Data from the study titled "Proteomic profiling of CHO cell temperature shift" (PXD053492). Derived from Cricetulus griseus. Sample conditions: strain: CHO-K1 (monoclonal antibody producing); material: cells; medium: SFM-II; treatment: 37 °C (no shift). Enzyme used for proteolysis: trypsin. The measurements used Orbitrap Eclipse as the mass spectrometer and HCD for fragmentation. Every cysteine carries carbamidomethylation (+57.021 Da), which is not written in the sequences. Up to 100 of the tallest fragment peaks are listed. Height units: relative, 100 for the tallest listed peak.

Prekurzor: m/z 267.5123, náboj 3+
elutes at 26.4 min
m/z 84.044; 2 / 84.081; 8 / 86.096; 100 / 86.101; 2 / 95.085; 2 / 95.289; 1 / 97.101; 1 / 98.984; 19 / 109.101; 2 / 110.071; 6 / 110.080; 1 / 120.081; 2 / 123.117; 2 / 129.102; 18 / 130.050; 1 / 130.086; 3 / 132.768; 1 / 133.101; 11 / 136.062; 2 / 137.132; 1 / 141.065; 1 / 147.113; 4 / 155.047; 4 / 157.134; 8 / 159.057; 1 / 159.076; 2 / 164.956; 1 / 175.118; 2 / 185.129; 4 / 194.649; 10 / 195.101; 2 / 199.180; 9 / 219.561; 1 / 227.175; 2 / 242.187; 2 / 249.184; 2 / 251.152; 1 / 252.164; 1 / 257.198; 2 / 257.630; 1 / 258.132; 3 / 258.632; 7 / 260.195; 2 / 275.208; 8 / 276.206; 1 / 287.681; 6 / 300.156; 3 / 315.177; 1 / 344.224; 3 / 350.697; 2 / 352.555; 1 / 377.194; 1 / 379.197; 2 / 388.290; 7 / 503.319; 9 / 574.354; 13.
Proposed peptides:
1. LLADLKK (0.98)
Mods: none | Elemental formula: C37H69N9O10 | Calculated monoisotopic mass: 799.5167 Da | Bond coverage: 6 of 6 | Residues the ladder does not order: none
Fragment annotation:
  86.096 imm(L/I)
  129.102 y(1)-H2O
  574.354 y(5)
  194.649 y(3)^2
  199.180 a(2)
  503.319 y(4)
  275.208 y(2)
  84.081 imm(K-NH3)
  157.134 LA-CO internal
  388.290 y(3)
  287.681 y(5)^2
  185.129 LA internal
  147.113 y(1)
  344.224 y(6)^2
  130.086 y(1)-NH3
  300.156 LAD internal
  242.187 LK internal
  227.175 b(2)
  257.198 y(2)-H2O
  252.164 y(4)^2